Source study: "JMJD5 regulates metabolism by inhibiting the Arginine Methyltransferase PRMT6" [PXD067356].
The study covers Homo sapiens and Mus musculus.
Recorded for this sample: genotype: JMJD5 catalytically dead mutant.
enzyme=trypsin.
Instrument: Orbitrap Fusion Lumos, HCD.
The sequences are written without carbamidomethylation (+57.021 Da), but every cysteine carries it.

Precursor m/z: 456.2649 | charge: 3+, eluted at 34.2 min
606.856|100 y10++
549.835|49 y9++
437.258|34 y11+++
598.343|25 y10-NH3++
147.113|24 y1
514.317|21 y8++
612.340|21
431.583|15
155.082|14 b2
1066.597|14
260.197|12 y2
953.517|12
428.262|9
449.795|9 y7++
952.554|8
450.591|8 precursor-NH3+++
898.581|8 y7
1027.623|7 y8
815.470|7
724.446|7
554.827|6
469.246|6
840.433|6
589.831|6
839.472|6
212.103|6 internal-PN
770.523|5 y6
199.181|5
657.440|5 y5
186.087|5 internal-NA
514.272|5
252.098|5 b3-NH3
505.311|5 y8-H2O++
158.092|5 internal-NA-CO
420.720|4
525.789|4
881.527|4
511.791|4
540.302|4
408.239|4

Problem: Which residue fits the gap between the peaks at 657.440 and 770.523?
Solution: A difference of 113.083 is observed; it matches leucine or isoleucine (L/I), residue mass 113.084.

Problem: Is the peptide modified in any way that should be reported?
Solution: The answer is no.

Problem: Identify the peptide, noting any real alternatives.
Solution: GPNAEQLRQLLK
Reliability: confident, 99%